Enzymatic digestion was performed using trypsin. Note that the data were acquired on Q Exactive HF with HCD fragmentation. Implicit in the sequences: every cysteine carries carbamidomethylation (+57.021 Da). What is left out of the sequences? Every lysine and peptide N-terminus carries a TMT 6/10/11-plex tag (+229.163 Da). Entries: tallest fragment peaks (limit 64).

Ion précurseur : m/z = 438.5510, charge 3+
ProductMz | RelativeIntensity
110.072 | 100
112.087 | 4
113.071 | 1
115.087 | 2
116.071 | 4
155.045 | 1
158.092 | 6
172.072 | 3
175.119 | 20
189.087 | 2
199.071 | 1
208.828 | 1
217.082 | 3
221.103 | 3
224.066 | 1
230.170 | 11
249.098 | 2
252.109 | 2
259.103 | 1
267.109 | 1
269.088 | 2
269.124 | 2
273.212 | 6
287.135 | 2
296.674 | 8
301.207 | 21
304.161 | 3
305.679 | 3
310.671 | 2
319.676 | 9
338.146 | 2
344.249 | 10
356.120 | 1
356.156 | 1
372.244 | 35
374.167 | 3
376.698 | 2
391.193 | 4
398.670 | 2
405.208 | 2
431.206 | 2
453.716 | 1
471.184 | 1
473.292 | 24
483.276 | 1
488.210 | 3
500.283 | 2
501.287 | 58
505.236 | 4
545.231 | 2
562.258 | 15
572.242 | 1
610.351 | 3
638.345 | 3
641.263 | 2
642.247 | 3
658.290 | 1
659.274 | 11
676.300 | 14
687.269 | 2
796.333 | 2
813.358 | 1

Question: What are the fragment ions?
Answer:
175.12	y1
304.16	y2
391.19	y3
505.24	y4
562.26	y5
676.30	y6
813.36	y7
301.21	b1
372.24	b2
501.29	b3
638.35	b4
319.68	b4^2
376.70	b5^2
405.21	b6^2
158.09	y1-NH3
287.14	y2-NH3
374.17	y3-NH3
488.21	y4-NH3
545.23	y5-NH3
658.29	y6-H2O
659.27	y6-NH3
796.33	y7-NH3
398.67	y7-NH3^2
483.28	b3-H2O
310.67	b4-H2O^2
453.72	b7-NH3^2
273.21	a1
344.25	a2
473.29	a3
610.35	a4
172.07	internal NG
189.09	internal SE-CO
199.07	internal SE-H2O
217.08	internal SE
249.10	internal EH-H2O
252.11	internal HN
259.10	internal GNS
267.11	internal EH
338.15	internal AEH
110.07	imm(H)
112.09	imm(R-NH3)
230.17	cleaved tag

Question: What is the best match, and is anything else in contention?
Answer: AAEHNGNSER - confident, 99%

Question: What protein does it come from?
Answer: F-actin-uncapping protein LRRC16A (CARMIL1, Q5VZK9), residues 1113 to 1122.

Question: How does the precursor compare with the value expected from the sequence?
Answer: The m/z should be 438.5514 in theory, so the error is -0.8 ppm.